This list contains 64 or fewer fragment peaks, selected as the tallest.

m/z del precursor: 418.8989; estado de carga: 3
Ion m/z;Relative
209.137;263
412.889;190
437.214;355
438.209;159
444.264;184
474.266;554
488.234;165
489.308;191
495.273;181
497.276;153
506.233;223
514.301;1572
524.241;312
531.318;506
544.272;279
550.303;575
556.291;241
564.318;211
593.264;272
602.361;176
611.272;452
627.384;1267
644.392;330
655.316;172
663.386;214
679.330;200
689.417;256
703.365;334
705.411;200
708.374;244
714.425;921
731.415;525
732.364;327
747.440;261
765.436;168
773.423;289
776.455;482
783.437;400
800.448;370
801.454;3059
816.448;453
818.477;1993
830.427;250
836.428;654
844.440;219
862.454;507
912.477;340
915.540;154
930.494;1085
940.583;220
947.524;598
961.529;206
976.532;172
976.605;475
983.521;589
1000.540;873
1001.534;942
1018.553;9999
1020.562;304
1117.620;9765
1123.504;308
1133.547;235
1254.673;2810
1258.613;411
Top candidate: HVAESSLSRLR (0.99)
Mods: none
Calculated monoisotopic mass: 1253.6840 Da
Error: -7.3 ppm
Matched intensity: 73%
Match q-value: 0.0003
Protein: F-box/LRR-repeat protein 15 (FBXL15, Q9H469)
Organism: Homo sapiens
Order not shown by the fragments: L7-R11
Assigned peaks: 1018.55 = y9, 1117.62 = y10, 801.45 = y7-NH3, 1254.67 = parent, 818.48 = y7, 514.30 = y4-NH3, 627.38 = y5-NH3, 930.49 = y8-NH3, 1001.53 = y9-NH3, 714.43 = y6-NH3, 1000.54 = y9-H2O, 947.52 = y8, 474.27 = y8²⁺, 611.27 = b6, 437.21 = b4, 524.24 = b5, 593.26 = b6-H2O, 209.14 = a2, 506.23 = b5-H2O

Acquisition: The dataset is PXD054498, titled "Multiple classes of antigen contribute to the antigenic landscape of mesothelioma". The sample comes from Homo sapiens. Sample preparation did not include digestion with a protease. Measured on Bruker Daltonics timsTOF series.